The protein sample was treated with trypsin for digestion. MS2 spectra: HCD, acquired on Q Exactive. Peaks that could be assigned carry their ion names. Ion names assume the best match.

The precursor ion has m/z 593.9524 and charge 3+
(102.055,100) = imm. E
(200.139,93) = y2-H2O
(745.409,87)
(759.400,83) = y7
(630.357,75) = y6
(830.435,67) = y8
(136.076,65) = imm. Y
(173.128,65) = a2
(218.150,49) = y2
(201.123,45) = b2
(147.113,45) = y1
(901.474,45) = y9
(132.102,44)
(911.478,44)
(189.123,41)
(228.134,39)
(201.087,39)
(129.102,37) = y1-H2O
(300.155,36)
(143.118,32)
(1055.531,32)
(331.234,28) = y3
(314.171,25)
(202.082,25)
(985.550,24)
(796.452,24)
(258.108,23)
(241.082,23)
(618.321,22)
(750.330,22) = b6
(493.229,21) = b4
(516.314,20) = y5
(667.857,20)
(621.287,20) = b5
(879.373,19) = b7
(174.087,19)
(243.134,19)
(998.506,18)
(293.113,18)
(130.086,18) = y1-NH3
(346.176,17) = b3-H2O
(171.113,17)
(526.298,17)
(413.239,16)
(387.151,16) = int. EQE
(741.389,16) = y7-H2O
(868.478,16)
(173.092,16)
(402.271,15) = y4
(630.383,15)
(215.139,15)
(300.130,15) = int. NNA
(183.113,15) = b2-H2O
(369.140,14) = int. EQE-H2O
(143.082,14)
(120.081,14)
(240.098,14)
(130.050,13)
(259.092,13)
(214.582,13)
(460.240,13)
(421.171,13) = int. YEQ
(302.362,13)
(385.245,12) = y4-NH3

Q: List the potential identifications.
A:
1) LSYEQEEAAENNALAK (confident)

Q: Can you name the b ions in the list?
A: b2, b4, b5, b6 and b7.

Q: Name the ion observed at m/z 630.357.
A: The peak at m/z 630.357 is the ion y6, which here means the last 6 residues (NNALAK), charge 1+.